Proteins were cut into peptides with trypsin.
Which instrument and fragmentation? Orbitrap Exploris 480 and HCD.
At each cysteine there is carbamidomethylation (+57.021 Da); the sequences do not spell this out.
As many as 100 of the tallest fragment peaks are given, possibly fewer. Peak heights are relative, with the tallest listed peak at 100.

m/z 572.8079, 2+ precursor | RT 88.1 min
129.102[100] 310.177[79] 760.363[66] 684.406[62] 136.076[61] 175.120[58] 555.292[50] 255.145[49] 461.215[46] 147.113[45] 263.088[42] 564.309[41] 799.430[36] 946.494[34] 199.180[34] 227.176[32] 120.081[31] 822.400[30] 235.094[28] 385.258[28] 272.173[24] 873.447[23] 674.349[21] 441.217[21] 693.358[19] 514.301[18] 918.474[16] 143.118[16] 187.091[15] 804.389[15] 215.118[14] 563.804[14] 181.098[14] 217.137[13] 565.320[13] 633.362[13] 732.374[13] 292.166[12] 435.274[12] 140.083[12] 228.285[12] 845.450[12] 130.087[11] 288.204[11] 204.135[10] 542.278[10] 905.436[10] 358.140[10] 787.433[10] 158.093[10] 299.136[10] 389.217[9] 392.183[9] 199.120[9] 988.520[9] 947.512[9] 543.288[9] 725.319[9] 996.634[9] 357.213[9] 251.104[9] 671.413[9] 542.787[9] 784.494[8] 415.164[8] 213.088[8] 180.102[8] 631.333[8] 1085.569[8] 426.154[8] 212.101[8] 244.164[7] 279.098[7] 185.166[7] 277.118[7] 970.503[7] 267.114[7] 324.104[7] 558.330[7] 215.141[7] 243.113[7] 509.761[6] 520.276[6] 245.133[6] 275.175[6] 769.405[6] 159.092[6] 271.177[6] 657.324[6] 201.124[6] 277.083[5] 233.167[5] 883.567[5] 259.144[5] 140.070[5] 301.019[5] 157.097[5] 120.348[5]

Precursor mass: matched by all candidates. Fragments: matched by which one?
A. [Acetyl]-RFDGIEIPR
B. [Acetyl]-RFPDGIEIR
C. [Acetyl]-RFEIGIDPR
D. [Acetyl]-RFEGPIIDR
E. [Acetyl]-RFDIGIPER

Select A ([Acetyl]-RFDGIEIPR).

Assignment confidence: 85%
Peak assignments:
| m/z | ion |
|---|---|
| 120.081 | immonium F |
| 158.093 | y1-NH3+ |
| 175.120 | y1+ |
| 199.120 | b1+ |
| 255.145 | y2-NH3+ |
| 272.173 | y2+ |
| 385.258 | y3+ |
| 461.215 | b3+ |
| 514.301 | y4+ |
| 563.804 | parent-H2O++ |
| 684.406 | y6+ |
| 732.374 | a6+ |
| 760.363 | b6+ |
| 799.430 | y7+ |
| 845.450 | a7+ |
| 873.447 | b7+ |
| 946.494 | y8+ |
| 970.503 | b8+ |